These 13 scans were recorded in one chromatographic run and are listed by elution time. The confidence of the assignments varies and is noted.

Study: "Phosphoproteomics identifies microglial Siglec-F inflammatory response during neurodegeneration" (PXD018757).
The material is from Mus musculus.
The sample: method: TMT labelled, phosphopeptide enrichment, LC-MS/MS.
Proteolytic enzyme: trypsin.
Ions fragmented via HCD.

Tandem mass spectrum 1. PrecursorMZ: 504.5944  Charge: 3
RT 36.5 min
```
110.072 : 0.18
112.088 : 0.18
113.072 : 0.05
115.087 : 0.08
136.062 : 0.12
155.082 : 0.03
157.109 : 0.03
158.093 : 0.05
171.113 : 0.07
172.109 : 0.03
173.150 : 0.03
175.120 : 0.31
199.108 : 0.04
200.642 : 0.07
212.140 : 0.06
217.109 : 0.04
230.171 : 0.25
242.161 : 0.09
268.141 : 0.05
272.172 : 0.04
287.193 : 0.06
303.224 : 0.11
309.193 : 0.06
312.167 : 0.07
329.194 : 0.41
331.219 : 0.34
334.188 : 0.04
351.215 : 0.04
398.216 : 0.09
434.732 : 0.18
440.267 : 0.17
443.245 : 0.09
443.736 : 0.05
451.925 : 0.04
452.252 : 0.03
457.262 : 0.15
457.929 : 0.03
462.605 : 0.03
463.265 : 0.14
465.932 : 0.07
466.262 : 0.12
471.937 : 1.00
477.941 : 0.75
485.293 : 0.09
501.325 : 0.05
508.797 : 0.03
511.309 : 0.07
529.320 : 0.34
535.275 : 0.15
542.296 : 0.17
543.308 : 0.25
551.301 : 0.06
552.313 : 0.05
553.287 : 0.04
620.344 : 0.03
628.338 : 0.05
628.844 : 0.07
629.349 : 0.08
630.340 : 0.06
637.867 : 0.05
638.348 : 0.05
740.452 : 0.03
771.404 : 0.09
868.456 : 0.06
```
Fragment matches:
  175.12 y1 +R
  329.19 y3 +PG
  331.22 b1 +(tmt)-T
  529.32 b3 +PT
  440.27 b6^2 +PPR
  508.80 b7^2 +H
  157.11 y1-H2O
  158.09 y1-NH3
  312.17 y3-NH3
  398.22 y4-H3PO4
  535.28 y5-H3PO4
  268.14 y5-H3PO4^2
  443.25 y8-H3PO4^2
  542.30 y10-H3PO4^2
  511.31 b3-H2O
  543.31 b8-H3PO4^2
  620.34 b10-H3PO4^2
  303.22 a1
  501.33 a3
  471.94 prec-H3PO4^3
  155.08 int(PG)
  171.11 int(PT-CO)
  199.11 int(PT)
  351.22 int(PPR)
  110.07 H immonium
  112.09 R-NH3 immonium
  230.17 intact tag
Ranked matches:
1. (tmt)-TPTPPRHS(ph)PGR, probability 0.99
Molecular formula: C59[13C]4H104N20[15N]O20P; Observed mass: 1510.761 Da

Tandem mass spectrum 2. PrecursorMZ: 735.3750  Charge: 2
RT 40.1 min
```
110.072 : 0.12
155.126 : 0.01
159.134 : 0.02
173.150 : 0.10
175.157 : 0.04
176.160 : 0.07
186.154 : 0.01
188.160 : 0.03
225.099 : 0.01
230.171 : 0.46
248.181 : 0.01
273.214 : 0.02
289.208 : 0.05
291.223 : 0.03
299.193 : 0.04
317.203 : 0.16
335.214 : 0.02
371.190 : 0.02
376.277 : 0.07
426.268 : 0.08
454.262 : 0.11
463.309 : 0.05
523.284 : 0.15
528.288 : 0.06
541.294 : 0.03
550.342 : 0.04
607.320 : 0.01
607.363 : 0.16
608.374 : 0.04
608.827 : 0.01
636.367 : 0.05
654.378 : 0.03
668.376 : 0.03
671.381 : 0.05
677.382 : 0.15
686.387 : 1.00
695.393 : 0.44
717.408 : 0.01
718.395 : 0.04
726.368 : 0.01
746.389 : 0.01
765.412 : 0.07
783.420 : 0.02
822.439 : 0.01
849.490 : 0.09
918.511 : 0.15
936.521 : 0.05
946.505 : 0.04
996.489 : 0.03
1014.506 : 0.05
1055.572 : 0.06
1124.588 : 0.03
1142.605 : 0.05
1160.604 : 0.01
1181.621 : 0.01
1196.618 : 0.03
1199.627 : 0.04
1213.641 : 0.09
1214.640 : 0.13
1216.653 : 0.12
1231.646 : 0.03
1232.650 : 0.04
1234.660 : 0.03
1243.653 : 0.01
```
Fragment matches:
  376.28 y1 +K(tmt)
  463.31 y2 +S
  550.34 y3 +S
  607.36 y4 +G
  849.49 y6 +LE
  317.20 b1 +(tmt)-S
  454.26 b2 +H
  718.40 y5-H2O
  918.51 y7-H3PO4
  1055.57 y8-H3PO4
  528.29 y8-H3PO4^2
  523.28 b3-H3PO4
  636.37 b4-H3PO4
  765.41 b5-H3PO4
  822.44 b6-H3PO4
  996.49 b8-H3PO4
  289.21 a1
  426.27 a2
  686.39 prec-H3PO4^2
  726.37 prec-H2O^2
  110.07 H immonium
  230.17 intact tag
Ranked matches:
1. (tmt)-SHS(ph)LEGSSK(tmt), probability 0.99
Molecular formula: C53[13C]8H103N14[15N]2O23P; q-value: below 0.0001; Observed mass: 1468.735 Da

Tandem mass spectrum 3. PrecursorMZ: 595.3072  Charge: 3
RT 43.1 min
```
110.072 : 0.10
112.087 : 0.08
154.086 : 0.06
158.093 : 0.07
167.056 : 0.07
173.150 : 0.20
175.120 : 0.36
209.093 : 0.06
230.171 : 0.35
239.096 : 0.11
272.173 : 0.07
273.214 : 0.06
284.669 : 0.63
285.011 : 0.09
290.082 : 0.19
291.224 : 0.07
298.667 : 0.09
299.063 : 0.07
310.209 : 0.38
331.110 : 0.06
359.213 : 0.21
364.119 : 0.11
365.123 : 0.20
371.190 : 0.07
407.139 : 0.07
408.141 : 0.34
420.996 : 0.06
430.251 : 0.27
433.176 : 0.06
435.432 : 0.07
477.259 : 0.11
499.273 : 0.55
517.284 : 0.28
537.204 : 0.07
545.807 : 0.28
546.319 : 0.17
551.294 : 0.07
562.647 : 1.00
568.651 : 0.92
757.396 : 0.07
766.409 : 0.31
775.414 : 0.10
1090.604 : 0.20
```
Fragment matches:
  175.12 y1 +R
  310.21 y3^2 +K(tmt)S
  1090.60 y8
  545.81 y8^2
  359.21 b1 +(tmt)-E
  430.25 b2 +A
  158.09 y1-NH3
  499.27 b3-H3PO4
  562.65 prec-H3PO4^3
  112.09 R-NH3 immonium
  230.17 intact tag
Ranked matches:
1. (tmt)-EAS(ph)PPTSADK(tmt)SR, probability 0.98
Molecular formula: C66[13C]8H125N18[15N]2O28P; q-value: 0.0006; Observed mass: 1782.900 Da

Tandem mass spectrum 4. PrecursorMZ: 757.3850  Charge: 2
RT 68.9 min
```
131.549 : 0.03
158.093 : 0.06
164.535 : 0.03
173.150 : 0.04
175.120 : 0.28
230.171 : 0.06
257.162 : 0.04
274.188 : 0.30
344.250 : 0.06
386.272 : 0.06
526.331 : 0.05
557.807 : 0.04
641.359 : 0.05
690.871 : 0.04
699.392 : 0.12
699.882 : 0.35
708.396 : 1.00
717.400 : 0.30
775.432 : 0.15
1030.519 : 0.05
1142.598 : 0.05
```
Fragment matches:
  175.12 y1 +R
  274.19 y2 +V
  775.43 y7
  386.27 b1 +(tmt)-R
  158.09 y1-NH3
  257.16 y2-NH3
  1030.52 y10-H3PO4
  526.33 b3-H3PO4
  641.36 b4-H3PO4
  1142.60 b9-H3PO4
  708.40 prec-H3PO4^2
  230.17 intact tag
Ranked matches:
1. (tmt)-RAS(ph)DTLSAEVR, probability 0.99
Molecular formula: C56[13C]4H106N18[15N]O24P; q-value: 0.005; Observed mass: 1512.755 Da

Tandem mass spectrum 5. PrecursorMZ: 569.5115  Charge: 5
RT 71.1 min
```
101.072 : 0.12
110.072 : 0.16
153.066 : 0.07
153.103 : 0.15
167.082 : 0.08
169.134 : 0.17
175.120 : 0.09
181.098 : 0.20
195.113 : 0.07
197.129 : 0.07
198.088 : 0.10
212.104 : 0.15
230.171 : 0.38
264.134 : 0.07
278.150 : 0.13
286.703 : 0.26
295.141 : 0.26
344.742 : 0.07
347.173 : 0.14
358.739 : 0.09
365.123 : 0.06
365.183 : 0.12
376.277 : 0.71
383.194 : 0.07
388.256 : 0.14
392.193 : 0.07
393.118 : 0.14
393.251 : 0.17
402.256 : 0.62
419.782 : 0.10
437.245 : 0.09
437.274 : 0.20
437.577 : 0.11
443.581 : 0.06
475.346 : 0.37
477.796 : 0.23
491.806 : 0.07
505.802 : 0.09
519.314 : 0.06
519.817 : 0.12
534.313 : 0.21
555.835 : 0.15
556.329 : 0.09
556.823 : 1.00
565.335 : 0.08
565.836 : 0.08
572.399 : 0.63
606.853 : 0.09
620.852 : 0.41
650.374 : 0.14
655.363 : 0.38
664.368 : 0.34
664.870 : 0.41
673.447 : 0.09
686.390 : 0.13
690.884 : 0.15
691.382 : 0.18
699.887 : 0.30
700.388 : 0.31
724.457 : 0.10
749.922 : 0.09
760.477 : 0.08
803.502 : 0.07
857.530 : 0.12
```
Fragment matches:
  376.28 y1 +K(tmt)
  475.35 y2 +V
  572.40 y3 +P
  286.70 y3^2
  673.45 y4 +T
  760.48 y5 +S
  857.53 y6 +P
  477.80 y7^2 +P
  358.74 b2^2 +(tmt)-EK(tmt)
  803.50 b3 +S
  402.26 b3^2
  556.82 b6^2 +PPD
  620.85 b7^2 +Q
  664.37 b8^2 +S
  699.89 b9^2 +A
  519.31 y8-H3PO4^2
  393.25 b3-H2O^2
  655.36 b8-H2O^2
  690.88 b9-H2O^2
  169.13 int(VP-CO)
  195.11 int(PP)
  197.13 int(VP)
  212.10 int(PN)
  383.19 int(PPST)
  393.12 int(PNT(ph))
  101.07 Q immonium
  230.17 intact tag
  664.87 b8^2 isotope
  691.38 b9-H2O^2 isotope
  700.39 b9^2 isotope
Ranked matches:
1. (tmt)-EK(tmt)SPPDQSAVPNT(ph)PPSTPVK(tmt), probability 0.95
Molecular formula: C114[13C]12H207N27[15N]3O41P; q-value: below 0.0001; Observed mass: 2842.521 Da

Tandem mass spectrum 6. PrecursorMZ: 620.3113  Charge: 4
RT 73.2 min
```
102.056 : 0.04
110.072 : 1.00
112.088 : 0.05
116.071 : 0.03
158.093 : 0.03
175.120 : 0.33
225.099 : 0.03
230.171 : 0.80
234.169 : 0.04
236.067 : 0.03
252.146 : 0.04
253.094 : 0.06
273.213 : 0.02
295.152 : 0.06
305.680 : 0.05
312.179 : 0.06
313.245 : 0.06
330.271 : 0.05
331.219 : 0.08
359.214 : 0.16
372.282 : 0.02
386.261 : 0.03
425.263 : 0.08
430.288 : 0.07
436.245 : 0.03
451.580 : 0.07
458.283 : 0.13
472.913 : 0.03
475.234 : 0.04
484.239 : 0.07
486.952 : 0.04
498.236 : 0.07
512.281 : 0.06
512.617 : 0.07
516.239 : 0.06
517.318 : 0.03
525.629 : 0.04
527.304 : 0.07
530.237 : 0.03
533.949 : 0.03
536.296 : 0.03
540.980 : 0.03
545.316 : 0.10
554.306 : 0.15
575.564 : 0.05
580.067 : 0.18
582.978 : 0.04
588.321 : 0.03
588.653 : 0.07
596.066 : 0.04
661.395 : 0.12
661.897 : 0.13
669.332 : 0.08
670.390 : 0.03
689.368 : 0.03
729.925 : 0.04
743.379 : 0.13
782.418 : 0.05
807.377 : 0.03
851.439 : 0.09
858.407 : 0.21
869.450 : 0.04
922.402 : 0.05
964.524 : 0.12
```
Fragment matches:
  175.12 y1 +R
  312.18 y2 +H
  425.26 y3 +L
  554.31 y4 +E
  669.33 y5 +D
  782.42 y6 +L
  359.21 b1 +(tmt)-E
  458.28 b2 +V
  545.32 b3 +S
  807.38 b5 +M(ox)D
  922.40 b6 +D
  530.24 b7^2 +H
  472.91 b8^3 +K(tmt)
  158.09 y1-NH3
  295.15 y2-NH3
  536.30 y4-H2O
  851.44 y7-H3PO4
  964.52 y8-H3PO4
  661.40 y9-H3PO4^2
  729.93 y10-H3PO4^2
  527.30 b3-H2O
  743.38 b5-CH4SO
  858.41 b6-CH4SO
  331.22 a1
  430.29 a2
  517.32 a3
  225.10 int(DH-CO)
  253.09 int(DH)
  102.06 E immonium
  110.07 H immonium
  112.09 R-NH3 immonium
  230.17 intact tag
  661.90 y9-H3PO4^2 isotope
Ranked matches:
1. (tmt)-EVSM(ox)DDHK(tmt)LS(ph)LDELHR, probability 0.99
Molecular formula: C96[13C]8H171N26[15N]2O37PS; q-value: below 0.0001; Observed mass: 2477.216 Da

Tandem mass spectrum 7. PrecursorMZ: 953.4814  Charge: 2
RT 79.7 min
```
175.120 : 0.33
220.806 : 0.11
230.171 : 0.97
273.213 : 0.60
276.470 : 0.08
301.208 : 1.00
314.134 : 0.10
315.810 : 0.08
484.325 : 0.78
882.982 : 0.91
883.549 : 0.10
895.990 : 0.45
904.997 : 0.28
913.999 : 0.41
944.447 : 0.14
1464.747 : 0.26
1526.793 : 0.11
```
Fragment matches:
  175.12 y1 +R
  484.33 y4 +PVL
  301.21 b1 +(tmt)-A
  944.45 b8
  273.21 a1
  314.13 int(SEP)
  230.17 intact tag
Ranked matches:
1. (tmt)-APGGSESEPVTT(ph)PVLR, probability 0.75
2. (tmt)-APGGSESEPVT(ph)TPVLR, probability 0.10
Same sequence; the site is what is uncertain.
Observed mass: 1904.948 Da

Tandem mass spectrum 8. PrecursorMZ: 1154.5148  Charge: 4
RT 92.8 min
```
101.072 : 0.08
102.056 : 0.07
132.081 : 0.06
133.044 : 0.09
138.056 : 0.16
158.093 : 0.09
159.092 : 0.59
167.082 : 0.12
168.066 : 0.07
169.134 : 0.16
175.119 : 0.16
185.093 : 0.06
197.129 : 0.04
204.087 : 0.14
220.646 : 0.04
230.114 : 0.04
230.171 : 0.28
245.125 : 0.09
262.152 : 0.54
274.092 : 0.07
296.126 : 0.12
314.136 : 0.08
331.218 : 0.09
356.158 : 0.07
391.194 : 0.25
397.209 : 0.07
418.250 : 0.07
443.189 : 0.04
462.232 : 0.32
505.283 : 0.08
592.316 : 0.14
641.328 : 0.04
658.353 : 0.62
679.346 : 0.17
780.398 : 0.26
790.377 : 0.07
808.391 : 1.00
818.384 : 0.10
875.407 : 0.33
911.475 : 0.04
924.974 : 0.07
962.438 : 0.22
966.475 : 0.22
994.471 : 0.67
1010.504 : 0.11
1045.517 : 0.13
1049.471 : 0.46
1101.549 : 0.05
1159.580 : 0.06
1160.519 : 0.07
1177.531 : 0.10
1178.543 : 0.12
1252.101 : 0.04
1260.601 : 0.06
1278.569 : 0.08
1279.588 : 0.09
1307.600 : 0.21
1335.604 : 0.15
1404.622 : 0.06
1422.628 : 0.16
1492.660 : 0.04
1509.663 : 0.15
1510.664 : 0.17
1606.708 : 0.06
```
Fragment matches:
  175.12 y1 +R
  262.15 y2 +S
  391.19 y3 +E
  462.23 y4 +A
  658.35 y6 +PV
  818.38 y7 +C(cam)
  875.41 y8 +G
  962.44 y9 +S
  1049.47 y10 +S
  1177.53 y11 +Q
  1278.57 y12 +T
  1335.60 y13 +G
  1422.63 y14 +S
  1509.66 y15 +S
  331.22 b1 +(tmt)-T
  418.25 b2 +S
  505.28 b3 +S
  592.32 b4 +S
  679.35 b5 +S
  808.39 b6 +E
  994.47 b7 +W
  1307.60 b10 +PSE
  924.97 b13^2 +PSK(tmt)
  1010.50 b15^2 +GN
  158.09 y1-NH3
  245.13 y2-NH3
  641.33 y6-NH3
  790.38 b6-H2O
  1045.52 b16-NH3^2
  1260.60 b20-NH3^2
  780.40 a6
  966.48 a7
  167.08 int(PS-H2O)
  169.13 int(PV-CO)
  185.09 int(PS)
  197.13 int(PV)
  230.11 int(TQ)
  296.13 int(PSE-H2O)
  314.14 int(PSE)
  397.21 int(PVAE)
  101.07 Q immonium
  102.06 E immonium
  133.04 C(cam) immonium
  159.09 W immonium
  230.17 intact tag
  1178.54 y11 isotope
  1510.66 y15 isotope
Ranked matches:
1. (tmt)-TSSSSEWPSEPSK(tmt)GNSLDSDEC(cam)S(ph)LSSGTQSSGC(cam)PVAESR, probability 0.35
2. (tmt)-TSSSSEWPSEPSK(tmt)GNS(ph)LDSDEC(cam)SLSSGTQSSGC(cam)PVAESR, probability 0.30
3. (tmt)-TSSSSEWPSEPSK(tmt)GNSLDS(ph)DEC(cam)SLSSGTQSSGC(cam)PVAESR, probability 0.25
Same sequence; the site is what is uncertain.
Observed mass: 4614.030 Da

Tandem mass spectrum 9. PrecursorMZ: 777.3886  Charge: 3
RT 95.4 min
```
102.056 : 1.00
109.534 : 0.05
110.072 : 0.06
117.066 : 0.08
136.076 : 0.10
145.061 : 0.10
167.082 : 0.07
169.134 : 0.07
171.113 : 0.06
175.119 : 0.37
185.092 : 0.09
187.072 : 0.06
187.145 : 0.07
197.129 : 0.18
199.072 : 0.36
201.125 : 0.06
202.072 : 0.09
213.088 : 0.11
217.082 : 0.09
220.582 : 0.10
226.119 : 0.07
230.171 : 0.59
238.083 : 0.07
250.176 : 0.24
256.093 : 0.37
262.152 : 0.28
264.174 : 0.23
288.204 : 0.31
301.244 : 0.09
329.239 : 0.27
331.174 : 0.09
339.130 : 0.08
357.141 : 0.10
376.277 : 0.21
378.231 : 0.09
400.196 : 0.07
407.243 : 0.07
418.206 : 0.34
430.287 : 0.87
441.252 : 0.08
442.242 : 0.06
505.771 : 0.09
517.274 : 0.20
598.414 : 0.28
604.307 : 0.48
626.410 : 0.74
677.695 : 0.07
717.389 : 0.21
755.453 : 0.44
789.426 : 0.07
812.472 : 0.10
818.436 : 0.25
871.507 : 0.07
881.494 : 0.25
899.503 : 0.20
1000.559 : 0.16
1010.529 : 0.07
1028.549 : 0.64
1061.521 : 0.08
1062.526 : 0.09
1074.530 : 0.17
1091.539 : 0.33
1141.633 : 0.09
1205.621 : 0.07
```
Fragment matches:
  175.12 y1 +R
  262.15 y2 +S
  329.24 b1 +(tmt)-V
  430.29 b2 +T
  626.41 b4 +PV
  755.45 b5 +E
  812.47 b6 +G
  899.50 b7 +S
  1028.55 b8 +E
  1141.63 b9 +I
  331.17 y3-H3PO4
  418.21 y4-H3PO4
  517.27 y5-H3PO4
  604.31 y6-H3PO4
  717.39 y7-H3PO4
  818.44 y8-H3PO4
  1091.54 y11-H3PO4
  881.49 b7-H2O
  1010.53 b8-H2O
  301.24 a1
  598.41 a4
  871.51 a7
  1000.56 a8
  117.07 int(GS-CO)
  145.06 int(GS)
  169.13 int(PV-CO)
  171.11 int(IG)
  187.07 int(EG)
  197.13 int(PV)
  199.07 int(SE-H2O)
  201.13 int(LS)
  217.08 int(SE)
  102.06 E immonium
  230.17 intact tag
Ranked matches:
1. (tmt)-VTPVEGSEIGSETLSVSS(ph)SR, probability 0.85
2. (tmt)-VTPVEGSEIGSETLSVS(ph)SSR, probability 0.10
3. (tmt)-VTPVEGSEIGSETLSVSSS(ph)R, probability 0.05
Same sequence; the site is what is uncertain.
Molecular formula: C91[13C]4H162N24[15N]O40P; Observed mass: 2329.144 Da

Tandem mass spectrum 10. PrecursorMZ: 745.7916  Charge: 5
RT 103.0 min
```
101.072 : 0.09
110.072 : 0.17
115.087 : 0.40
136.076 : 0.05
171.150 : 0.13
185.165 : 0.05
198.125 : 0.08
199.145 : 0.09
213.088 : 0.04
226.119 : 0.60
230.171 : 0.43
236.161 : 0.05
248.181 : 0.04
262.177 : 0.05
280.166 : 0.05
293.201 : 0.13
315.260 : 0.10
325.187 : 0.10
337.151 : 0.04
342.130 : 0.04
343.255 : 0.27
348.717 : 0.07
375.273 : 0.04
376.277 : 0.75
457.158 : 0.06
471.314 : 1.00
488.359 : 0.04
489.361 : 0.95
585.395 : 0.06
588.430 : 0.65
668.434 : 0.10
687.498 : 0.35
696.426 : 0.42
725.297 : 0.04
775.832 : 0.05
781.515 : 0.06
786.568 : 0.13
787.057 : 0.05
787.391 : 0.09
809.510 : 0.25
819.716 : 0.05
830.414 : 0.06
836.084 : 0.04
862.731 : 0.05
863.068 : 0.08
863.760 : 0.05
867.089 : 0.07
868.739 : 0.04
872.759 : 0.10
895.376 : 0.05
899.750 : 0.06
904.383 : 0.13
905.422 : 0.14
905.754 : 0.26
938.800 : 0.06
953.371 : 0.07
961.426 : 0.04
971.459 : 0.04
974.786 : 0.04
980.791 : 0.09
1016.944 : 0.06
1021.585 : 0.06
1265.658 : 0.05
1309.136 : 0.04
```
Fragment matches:
  376.28 y1 +K(tmt)
  489.36 y2 +L
  588.43 y3 +V
  687.50 y4 +V
  786.57 y5 +V
  343.26 b1 +(tmt)-I
  471.31 b2 +Q
  696.43 b4 +PQ
  809.51 b5 +L
  1021.59 b7 +PD
  1265.66 b9 +ED
  787.39 b12^2 +GNH
  819.72 b17^3
  862.73 b18^3 +E
  905.42 b19^3 +Q
  315.26 a1
  668.43 a4
  781.52 a5
  171.15 int(VV-CO)
  198.13 int(QP-CO)
  199.15 int(VV)
  213.09 int(PD)
  226.12 int(QP)
  325.19 int(PQV)
  342.13 int(PDE)
  457.16 int(PDED)
  101.07 Q immonium
  110.07 H immonium
  230.17 intact tag
  863.07 b18^3 isotope
  905.75 b19^3 isotope
Ranked matches:
1. (tmt)-IQPQLPDEDGNHS(ph)DK(tmt)EDEQPQVVVLK(tmt), probability 0.99
Molecular formula: C150[13C]12H262N38[15N]3O56P; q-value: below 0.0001; Observed mass: 3723.922 Da

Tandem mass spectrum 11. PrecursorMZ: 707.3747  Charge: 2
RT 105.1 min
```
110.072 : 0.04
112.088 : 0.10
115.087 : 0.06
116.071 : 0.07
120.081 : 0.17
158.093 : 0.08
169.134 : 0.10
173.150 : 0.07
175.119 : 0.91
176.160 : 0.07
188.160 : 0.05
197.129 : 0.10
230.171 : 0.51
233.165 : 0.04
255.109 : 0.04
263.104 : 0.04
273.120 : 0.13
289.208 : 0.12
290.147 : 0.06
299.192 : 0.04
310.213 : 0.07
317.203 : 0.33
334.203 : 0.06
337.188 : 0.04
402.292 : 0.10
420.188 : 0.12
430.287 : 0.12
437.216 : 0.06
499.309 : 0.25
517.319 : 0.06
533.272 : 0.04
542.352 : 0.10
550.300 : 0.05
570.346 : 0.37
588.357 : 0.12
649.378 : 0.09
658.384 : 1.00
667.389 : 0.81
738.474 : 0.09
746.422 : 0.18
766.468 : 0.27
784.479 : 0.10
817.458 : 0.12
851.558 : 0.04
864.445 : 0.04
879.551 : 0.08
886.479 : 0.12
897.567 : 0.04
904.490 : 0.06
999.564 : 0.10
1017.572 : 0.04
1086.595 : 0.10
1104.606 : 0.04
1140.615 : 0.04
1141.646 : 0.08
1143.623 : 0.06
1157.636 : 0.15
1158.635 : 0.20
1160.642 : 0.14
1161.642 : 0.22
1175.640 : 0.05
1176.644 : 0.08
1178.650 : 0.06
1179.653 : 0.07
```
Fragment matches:
  175.12 y1 +R
  290.15 y2 +D
  437.22 y3 +F
  550.30 y4 +I
  746.42 y6 +PV
  817.46 y7 +A
  317.20 b1 +(tmt)-S
  430.29 b2 +I
  864.45 b6
  158.09 y1-NH3
  273.12 y2-NH3
  420.19 y3-NH3
  533.27 y4-NH3
  886.48 y8-H3PO4
  999.56 y9-H3PO4
  499.31 b3-H3PO4
  570.35 b4-H3PO4
  766.47 b6-H3PO4
  879.55 b7-H3PO4
  1141.65 b9-H3PO4
  289.21 a1
  402.29 a2
  658.38 prec-H3PO4^2
  169.13 int(PV-CO)
  197.13 int(PV)
  263.10 int(FD)
  310.21 int(PVI)
  112.09 R-NH3 immonium
  120.08 F immonium
  230.17 intact tag
Ranked matches:
1. (tmt)-SIS(ph)APVIFDR, probability 0.99
Molecular formula: C58[13C]4H102N14[15N]O20P; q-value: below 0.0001; Observed mass: 1412.735 Da

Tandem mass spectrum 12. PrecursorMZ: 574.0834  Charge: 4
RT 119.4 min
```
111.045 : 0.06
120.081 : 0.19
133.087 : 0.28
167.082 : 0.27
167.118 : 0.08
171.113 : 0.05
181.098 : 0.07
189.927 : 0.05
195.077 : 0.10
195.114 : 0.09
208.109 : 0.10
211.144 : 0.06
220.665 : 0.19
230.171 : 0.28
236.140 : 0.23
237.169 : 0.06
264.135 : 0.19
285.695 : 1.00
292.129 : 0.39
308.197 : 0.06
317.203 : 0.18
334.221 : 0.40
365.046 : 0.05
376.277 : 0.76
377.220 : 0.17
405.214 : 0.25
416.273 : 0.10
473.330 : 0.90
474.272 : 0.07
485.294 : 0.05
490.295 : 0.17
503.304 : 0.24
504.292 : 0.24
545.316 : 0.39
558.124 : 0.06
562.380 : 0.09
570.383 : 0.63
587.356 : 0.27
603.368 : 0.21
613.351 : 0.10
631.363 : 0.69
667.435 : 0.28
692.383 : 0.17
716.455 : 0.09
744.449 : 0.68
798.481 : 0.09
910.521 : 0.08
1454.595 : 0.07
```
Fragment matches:
  376.28 y1 +K(tmt)
  473.33 y2 +P
  237.17 y2^2
  570.38 y3 +P
  285.70 y3^2
  667.44 y4 +P
  334.22 y4^2
  317.20 b1 +(tmt)-S
  416.27 b2 +V
  503.30 b3 +S
  631.36 b4 +Q
  744.45 b5 +L
  485.29 b3-H2O
  613.35 b4-H2O
  910.52 b7-H3PO4
  603.37 a4
  716.46 a5
  167.12 int(PP-CO)
  195.11 int(PP)
  211.14 int(LP)
  308.20 int(PPL)
  230.17 intact tag
Ranked matches:
1. (tmt)-SVSQLPS(ph)PPLLPTPPPK(tmt), probability 0.98
Molecular formula: C98[13C]8H176N21[15N]2O30P; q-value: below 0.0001; Observed mass: 2292.304 Da

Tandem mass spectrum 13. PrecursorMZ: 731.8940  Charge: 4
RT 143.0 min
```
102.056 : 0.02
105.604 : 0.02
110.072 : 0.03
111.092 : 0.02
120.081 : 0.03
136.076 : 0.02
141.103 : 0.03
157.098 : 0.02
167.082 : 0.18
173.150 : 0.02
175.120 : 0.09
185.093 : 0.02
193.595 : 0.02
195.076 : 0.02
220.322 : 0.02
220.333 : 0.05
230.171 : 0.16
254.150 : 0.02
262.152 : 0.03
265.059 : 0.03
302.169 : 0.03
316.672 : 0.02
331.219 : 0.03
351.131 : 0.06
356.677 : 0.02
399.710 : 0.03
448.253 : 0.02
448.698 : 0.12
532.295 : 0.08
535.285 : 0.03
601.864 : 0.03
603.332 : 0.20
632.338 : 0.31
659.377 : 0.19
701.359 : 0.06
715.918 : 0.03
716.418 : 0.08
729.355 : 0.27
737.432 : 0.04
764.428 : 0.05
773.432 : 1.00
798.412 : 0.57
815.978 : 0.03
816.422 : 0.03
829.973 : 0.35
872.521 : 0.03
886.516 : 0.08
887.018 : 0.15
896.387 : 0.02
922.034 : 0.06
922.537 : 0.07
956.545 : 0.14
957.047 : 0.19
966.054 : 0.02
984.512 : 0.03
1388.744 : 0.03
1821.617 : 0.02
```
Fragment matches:
  175.12 y1 +R
  262.15 y2 +S
  448.25 y4 +SV
  535.29 y5 +S
  632.34 y6 +P
  316.67 y6^2
  896.39 y8 +PS(ph)
  448.70 y8^2
  331.22 b1 +(tmt)-T
  532.30 b3 +SN
  603.33 b4 +A
  716.42 b5 +L
  601.86 b7^2 +EK(tmt)
  659.38 b8^2 +D
  715.92 b9^2 +L
  773.43 b10^2 +D
  829.97 b11^2 +L
  886.52 b12^2 +L
  922.03 b13^2 +A
  701.36 y7-H3PO4
  399.71 y8-H3PO4^2
  984.51 y10-H3PO4
  764.43 b10-H2O^2
  956.55 b14-H2O^2
  157.10 int(PS-CO)
  167.08 int(PS-H2O)
  185.09 int(PS)
  265.06 int(PS(ph))
  102.06 E immonium
  230.17 intact tag
  887.02 b12^2 isotope
  922.54 b13^2 isotope
  957.05 b14-H2O^2 isotope
Ranked matches:
1. (tmt)-TSNALEK(tmt)DLDLLASVPS(ph)PSSVSR, probability 0.99
Molecular formula: C117[13C]8H213N30[15N]2O45P; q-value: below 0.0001; Observed mass: 2923.547 Da